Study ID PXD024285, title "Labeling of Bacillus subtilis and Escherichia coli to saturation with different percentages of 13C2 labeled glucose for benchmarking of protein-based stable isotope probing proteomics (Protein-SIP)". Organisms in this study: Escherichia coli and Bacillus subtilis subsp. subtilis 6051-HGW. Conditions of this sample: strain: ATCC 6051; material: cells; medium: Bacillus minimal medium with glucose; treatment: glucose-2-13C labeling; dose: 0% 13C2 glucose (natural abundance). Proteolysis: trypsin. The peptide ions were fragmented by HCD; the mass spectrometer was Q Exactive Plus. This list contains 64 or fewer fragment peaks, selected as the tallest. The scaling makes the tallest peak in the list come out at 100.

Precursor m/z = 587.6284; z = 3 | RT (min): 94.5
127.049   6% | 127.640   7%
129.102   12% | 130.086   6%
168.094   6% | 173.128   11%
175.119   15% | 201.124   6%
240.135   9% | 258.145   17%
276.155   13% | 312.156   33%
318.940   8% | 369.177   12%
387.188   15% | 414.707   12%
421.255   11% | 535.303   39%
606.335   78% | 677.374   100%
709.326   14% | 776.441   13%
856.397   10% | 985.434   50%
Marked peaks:
int SI-CO: 173.13
y1: 175.12
int SI: 201.12
y3: 421.26
y4: 535.30
y5: 606.34
y6: 677.37
b7: 709.33
y7: 776.44
b8: 856.40
b9: 985.43
Best candidate: GDSIHQAFEVAANFVR
Confidence in the match: almost certain, 99%
Monoisotopic mass: 1759.8642 Da; Explained intensity: 69%; Cleavages seen: 8 of 15; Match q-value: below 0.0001; Protein match: Hydroxymethylpyrimidine/phosphomethylpyrimidine kinase (thiD, O31620); Precursor neutral mass: 1759.863 Da; Stretches of unproven order: G1-A7, F14-V15